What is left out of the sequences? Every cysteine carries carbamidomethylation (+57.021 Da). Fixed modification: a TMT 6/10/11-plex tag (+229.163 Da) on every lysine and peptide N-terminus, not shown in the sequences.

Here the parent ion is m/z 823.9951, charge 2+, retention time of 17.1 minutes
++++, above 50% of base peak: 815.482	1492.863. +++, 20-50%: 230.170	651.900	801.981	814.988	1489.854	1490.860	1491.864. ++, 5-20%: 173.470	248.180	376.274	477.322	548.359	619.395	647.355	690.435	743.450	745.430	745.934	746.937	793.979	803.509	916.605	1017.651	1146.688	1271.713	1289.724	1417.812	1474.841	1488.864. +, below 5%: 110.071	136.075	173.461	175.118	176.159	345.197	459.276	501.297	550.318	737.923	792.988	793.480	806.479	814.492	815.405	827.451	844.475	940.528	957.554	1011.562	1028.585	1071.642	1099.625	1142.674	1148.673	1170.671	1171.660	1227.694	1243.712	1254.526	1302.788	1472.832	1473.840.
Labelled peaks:
| m/z | ion |
|---|---|
| 376.274 | y1 |
| 477.322 | y2 |
| 548.359 | y3 |
| 619.395 | y4 |
| 690.435 | y5 |
| 803.509 | y6 |
| 916.605 | y7 |
| 1017.651 | y8 |
| 1146.688 | y9 |
| 1302.788 | y10 |
| 651.900 | y10++ |
| 345.197 | b1 |
| 501.297 | b2 |
| 844.475 | b5 |
| 957.554 | b6 |
| 1028.585 | b7 |
| 1099.625 | b8 |
| 550.318 | b8++ |
| 1170.671 | b9 |
| 1271.713 | b10 |
| 827.451 | b5-NH3 |
| 940.528 | b6-NH3 |
| 1011.562 | b7-NH3 |
| 1142.674 | a9 |
| 1243.712 | a10 |
| 814.988 | p-H2O++ |
| 815.482 | p-NH3++ |
| 230.170 | intact tag |
Rank 1: DRETILAAATK
Confidence: 99%
Mods: only the fixed ones
Error: -0.7 ppm
Bonds covered: 10 of 10
From protein: Pantoate--beta-alanine ligase (CTHT_0031170, G0S4J3)
Protein positions: 261-271
Taxon: Chaetomium thermophilum

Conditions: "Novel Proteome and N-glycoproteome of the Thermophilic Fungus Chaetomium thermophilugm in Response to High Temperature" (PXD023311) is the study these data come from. Derived from Thermochaetoides thermophila. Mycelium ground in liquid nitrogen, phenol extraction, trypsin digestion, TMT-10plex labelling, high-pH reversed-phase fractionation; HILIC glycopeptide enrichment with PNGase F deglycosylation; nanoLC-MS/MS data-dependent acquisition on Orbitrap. Recorded for this sample: strain: CGMCC 3.17990; material: mycelium; medium: CCM medium; time: 3 days growth; temperature: 30, 50 and 55 °C mixed in one TMT set; fraction: 6. Proteolytic enzyme: trypsin. Instrument = Q Exactive Plus; fragmentation = HCD.